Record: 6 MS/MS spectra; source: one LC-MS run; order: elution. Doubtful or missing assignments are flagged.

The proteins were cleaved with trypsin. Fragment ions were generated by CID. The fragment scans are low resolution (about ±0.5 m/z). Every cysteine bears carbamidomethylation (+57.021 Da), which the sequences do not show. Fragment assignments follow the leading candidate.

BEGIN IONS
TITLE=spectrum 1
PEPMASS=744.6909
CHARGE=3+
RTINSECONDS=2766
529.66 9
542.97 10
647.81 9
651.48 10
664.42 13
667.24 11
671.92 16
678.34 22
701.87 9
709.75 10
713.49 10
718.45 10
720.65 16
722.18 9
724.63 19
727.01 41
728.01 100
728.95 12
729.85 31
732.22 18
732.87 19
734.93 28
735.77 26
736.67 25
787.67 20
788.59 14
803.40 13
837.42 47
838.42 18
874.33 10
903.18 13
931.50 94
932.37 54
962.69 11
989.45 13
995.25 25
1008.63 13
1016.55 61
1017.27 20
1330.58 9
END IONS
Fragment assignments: 1330.58: y12, 837.42: y15(2+), 903.18: y16(2+), 931.50: y17(2+), 1016.55: y19(2+), 678.34: y19(3+), 1017.27: b10
Proposed peptide: AEGLGMVN(deam)EDGTVINRQNGEK
How sure: 0.65
Runners-up: AEGLGMVNEDGTVINRQN(deam)GEK, probability 0.15

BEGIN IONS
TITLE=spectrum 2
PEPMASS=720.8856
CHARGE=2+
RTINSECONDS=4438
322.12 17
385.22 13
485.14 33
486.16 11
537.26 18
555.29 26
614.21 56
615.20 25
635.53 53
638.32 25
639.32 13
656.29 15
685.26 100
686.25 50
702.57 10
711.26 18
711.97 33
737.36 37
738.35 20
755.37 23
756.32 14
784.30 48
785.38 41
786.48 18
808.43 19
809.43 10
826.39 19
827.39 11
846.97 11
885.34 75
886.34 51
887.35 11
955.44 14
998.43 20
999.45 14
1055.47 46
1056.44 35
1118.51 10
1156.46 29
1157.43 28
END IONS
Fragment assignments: 322.12: y2, 485.14: y3, 614.21: y4, 685.26: y5, 784.30: y6, 885.34: y7, 998.43: y8, 1055.47: y9, 1156.46: y10, 635.53: y11(2+), 385.22: b4, 555.29: b6, 656.29: b7, 755.37: b8, 826.39: b9, 955.44: b10, 1118.51: b11, 537.26: b6-18, 638.32: b7-18, 737.36: b8-18, 808.43: b9-18, 711.26: prec-18(2+), 486.16: y3 isotope, 615.20: y4 isotope, 639.32: b7-18 isotope, 686.25: y5 isotope, 738.35: b8-18 isotope, 756.32: b8 isotope, 809.43: b9-18 isotope, 827.39: b9 isotope, 886.34: y7 isotope, 999.45: y8 isotope, 1056.44: y9 isotope
Proposed peptide: VALTGLTVAEYFR isolated at M+1
How sure: 0.85

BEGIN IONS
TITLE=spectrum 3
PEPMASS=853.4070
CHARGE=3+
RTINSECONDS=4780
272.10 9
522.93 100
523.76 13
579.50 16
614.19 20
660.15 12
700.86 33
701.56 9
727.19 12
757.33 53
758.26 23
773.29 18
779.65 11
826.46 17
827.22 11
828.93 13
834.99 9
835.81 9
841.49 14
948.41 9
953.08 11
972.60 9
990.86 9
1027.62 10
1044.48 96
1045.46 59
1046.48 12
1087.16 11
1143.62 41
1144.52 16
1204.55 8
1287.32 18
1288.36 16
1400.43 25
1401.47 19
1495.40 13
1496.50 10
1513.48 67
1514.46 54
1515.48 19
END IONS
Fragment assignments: 272.10: y2, 614.19: y5, 727.19: y6, 1044.48: y9, 522.93: y9(2+), 1287.32: b14, 1400.43: b15, 700.86: b15(2+), 1513.48: b16, 757.33: b16(2+), 972.60: b20(2+), 1087.16: b22(2+), 1143.62: b23(2+), 1045.46: y9 isotope, 1288.36: b14 isotope, 1401.47: b15 isotope, 1514.46: b16 isotope
Proposed peptide: AGAGEVN(deam)GDVGDEDLLPGYLNDIPR isolated at M+1
How sure: 0.90

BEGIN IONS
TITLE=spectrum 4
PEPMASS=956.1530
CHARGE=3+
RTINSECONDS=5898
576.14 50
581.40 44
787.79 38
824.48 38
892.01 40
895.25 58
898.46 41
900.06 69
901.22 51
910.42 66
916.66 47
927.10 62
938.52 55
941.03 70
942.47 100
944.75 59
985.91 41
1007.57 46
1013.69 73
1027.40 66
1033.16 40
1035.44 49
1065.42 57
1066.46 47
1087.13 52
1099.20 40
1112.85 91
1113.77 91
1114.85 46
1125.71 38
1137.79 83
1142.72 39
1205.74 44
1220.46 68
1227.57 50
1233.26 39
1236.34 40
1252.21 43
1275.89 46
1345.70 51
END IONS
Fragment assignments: no assignments
Proposed peptide: none found

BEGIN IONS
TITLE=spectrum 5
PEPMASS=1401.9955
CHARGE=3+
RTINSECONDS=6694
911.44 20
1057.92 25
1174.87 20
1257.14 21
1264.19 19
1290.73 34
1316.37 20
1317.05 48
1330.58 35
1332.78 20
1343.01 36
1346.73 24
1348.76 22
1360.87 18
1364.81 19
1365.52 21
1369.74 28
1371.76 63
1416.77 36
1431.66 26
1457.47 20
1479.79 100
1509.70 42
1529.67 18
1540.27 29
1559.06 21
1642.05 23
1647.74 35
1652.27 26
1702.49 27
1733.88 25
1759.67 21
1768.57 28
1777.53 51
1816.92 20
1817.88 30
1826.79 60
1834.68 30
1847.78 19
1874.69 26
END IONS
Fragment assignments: 911.44: y7, 1431.66: y11, 1330.58: b25(2+), 1826.79: b33(2+)
Proposed peptide: MLGQTPTKEELDAIIEEVDEDGSGTIDFEEFLVM(ox)MVR isolated at M+1
How sure: 0.35
Runners-up: MLGQ(deam)TPTKEELDAIIEEVDEDGSGTIDFEEFLVMM(ox)VR, probability 0.10; MLGQ(deam)TPTKEELDAIIEEVDEDGSGTIDFEEFLVM(ox)MVR, probability 0.10

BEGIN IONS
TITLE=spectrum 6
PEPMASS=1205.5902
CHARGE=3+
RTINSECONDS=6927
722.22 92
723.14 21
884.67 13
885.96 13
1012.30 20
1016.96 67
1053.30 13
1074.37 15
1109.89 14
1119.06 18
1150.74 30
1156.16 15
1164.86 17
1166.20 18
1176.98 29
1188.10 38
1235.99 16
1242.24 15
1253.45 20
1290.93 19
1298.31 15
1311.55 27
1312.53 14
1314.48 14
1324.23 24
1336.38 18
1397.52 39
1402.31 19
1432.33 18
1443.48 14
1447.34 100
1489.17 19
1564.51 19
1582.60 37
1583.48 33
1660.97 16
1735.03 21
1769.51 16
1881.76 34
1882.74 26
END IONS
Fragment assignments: 722.22: y5, 1016.96: y16(2+), 1336.38: y22(2+), 1156.16: b11, 1582.60: b15, 884.67: b16(2+), 1881.76: b17, 1235.99: b22(2+), 1397.52: b25(2+), 1447.34: b26(2+), 1735.03: b30(2+), 723.14: y5 isotope, 1583.48: b15 isotope, 1882.74: b17 isotope
Proposed peptide: AVAQDN(deam)TENPDLSIIWIDPDDFPLLVPYWEK
How sure: 0.20
Runners-up: AVAQDNTEN(deam)PDLSIIWIDPDDFPLLVPYWEK, probability 0.20; AVAQ(deam)DNTENPDLSIIWIDPDDFPLLVPYWEK, probability 0.15